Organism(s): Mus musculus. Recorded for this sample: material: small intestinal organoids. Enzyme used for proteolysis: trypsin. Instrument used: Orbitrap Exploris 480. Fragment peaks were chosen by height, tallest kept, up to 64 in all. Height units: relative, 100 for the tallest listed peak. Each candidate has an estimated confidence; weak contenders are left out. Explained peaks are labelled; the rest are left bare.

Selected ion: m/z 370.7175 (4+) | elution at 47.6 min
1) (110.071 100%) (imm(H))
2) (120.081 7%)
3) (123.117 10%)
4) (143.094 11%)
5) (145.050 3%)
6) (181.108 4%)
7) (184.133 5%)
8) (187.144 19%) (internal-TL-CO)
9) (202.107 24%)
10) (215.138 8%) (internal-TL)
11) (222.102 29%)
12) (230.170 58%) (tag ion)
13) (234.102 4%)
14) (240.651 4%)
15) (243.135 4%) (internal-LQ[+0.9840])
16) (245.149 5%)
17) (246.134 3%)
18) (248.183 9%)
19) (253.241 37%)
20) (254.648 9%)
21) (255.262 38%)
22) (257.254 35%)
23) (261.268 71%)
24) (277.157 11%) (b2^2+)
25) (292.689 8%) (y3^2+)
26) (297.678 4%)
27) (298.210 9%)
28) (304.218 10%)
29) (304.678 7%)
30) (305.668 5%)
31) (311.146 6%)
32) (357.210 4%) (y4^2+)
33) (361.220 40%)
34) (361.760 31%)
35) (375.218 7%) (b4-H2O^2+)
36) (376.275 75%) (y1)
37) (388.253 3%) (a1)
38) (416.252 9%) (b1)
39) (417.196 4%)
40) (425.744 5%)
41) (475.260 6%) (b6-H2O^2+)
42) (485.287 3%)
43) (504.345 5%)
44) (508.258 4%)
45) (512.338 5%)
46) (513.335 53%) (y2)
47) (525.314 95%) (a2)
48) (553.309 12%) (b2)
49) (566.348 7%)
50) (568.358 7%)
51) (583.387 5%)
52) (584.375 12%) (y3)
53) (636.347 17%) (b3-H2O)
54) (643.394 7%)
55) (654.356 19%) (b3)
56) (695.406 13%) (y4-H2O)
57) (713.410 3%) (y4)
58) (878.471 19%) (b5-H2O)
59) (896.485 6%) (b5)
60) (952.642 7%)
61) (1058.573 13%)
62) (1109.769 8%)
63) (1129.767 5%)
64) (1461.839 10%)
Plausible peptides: {"[+229.1629]-WHTLQ[+0.9840]AHK[+229.1629]": "firm"}
Modified residues: a TMT 6/10/11-plex tag on the N-terminus, deamidation on Q5 and a TMT 6/10/11-plex tag on K8
Calculated monoisotopic mass: 1478.8400 Da
Precursor error: +0.6 ppm
Explained intensity: 52%
Cleavages seen: 7 of 7
Protein: Laminin subunit alpha-1 (Lama1, P19137)
Location: 2985-2992